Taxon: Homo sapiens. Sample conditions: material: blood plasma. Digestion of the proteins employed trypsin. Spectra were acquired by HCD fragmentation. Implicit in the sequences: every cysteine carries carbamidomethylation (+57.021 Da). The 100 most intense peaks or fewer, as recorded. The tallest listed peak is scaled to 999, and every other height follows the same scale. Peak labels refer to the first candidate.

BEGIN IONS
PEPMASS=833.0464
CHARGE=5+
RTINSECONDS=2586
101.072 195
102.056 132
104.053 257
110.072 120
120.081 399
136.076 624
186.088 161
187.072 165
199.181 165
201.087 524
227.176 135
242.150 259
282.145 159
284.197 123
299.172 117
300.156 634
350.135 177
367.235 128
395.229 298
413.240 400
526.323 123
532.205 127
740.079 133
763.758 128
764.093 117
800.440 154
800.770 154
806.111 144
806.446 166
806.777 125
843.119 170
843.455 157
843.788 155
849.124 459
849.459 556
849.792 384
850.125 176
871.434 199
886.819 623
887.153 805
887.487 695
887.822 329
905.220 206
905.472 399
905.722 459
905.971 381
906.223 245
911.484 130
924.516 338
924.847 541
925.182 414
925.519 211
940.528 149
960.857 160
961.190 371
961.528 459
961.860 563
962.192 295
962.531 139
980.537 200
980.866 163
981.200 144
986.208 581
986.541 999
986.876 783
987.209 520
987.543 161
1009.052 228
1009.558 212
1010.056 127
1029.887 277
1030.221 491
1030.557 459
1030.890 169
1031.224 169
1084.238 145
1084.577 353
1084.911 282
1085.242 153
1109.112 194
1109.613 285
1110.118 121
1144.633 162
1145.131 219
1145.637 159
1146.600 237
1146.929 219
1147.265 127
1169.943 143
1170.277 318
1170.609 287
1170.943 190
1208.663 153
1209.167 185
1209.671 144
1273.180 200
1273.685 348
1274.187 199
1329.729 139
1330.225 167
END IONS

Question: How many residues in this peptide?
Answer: Peptide length = 37 residues.

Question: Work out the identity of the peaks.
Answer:
* 940.528 = y16++
* 1009.052 = y17++ +H
* 1109.112 = y19++ +SL
* 1144.633 = y20++ +A
* 1208.663 = y21++ +Q
* 806.111 = y21+++
* 1273.180 = y22++ +E
* 849.124 = y22+++
* 1329.729 = y23++ +L
* 886.819 = y23+++
* 924.516 = y24+++ +L
* 986.208 = y26+++ +GQ
* 1029.887 = y27+++ +M
* 1084.238 = y28+++ +Y
* 1169.943 = y31+++ +AGE
* 201.087 = b2 +EA
* 300.156 = b3 +V
* 413.240 = b4 +L
* 526.323 = b5 +I
* 911.484 = b9
* 282.145 = b3-H2O
* 395.229 = b4-H2O
* 102.056 = a1
* 186.088 = int GQ
* 187.072 = int GE
* 199.181 = int LI-CO
* 227.176 = int LI
* 242.150 = int IQ
* 284.197 = int AVL
* 299.172 = int GQL
* 350.135 = int GEY
* 101.072 = imm. Q
* 104.053 = imm. M
* 110.072 = imm. H
* 120.081 = imm. F
* 136.076 = imm. Y
* 806.446 = y21+++ M+1
* 806.777 = y21+++ M+2
* 849.459 = y22+++ M+1
* 849.792 = y22+++ M+2
* 850.125 = y22+++ M+3
* 887.153 = y23+++ M+1
* 887.487 = y23+++ M+2
* 887.822 = y23+++ M+3
* 924.847 = y24+++ M+1
* 925.182 = y24+++ M+2
* 925.519 = y24+++ M+3
* 986.541 = y26+++ M+1
* 986.876 = y26+++ M+2
* 987.209 = y26+++ M+3
* 1009.558 = y17++ M+1
* 1010.056 = y17++ M+2
* 1030.221 = y27+++ M+1
* 1030.557 = y27+++ M+2
* 1030.890 = y27+++ M+3
* 1084.577 = y28+++ M+1
* 1084.911 = y28+++ M+2
* 1085.242 = y28+++ M+3
* 1109.613 = y19++ M+1
* 1110.118 = y19++ M+2
* 1145.131 = y20++ M+1
* 1145.637 = y20++ M+2
* 1170.277 = y31+++ M+1
* 1170.609 = y31+++ M+2
* 1170.943 = y31+++ M+3
* 1209.167 = y21++ M+1
* 1209.671 = y21++ M+2
* 1273.685 = y22++ M+1
* 1274.187 = y22++ M+2
* 1330.225 = y23++ M+1

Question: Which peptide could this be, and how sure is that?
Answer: EAVLIQAGEYMGQLLEQASLHFFVTARINETRDVLAK - high